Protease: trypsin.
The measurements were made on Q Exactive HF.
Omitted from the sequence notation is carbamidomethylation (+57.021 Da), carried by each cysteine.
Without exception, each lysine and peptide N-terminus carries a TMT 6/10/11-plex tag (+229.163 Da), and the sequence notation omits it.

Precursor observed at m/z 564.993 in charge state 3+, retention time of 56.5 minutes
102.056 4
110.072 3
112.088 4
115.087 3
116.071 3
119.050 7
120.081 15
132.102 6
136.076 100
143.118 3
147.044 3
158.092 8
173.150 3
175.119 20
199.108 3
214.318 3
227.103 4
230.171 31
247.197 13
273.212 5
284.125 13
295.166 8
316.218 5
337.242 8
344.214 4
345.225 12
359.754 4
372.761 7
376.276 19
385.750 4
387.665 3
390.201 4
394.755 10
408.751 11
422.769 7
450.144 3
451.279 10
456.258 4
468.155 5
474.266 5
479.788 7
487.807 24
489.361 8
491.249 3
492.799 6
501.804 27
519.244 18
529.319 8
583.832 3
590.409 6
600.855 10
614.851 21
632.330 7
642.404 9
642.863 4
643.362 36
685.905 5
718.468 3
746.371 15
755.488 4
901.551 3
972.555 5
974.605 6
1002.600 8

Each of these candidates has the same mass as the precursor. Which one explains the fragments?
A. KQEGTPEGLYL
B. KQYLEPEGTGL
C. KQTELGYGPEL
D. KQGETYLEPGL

A
b and y ions matched in the spectrum: 9 for A, 1 for B, 1 for C and 5 for D.

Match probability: 99%
Assigned peaks:
- Imm-E, 102.056
- y1, 132.102
- Imm-Y, 136.076
- tag ion, 230.171
- internal PEG, 284.125
- y2, 295.166
- b3^2, 422.769
- b4^2, 451.279
- b5-H2O^2, 492.799
- b5^2, 501.804
- b7^2, 614.851
- b8^2, 643.362
- b4, 901.551
- a5, 974.605
- b5, 1002.600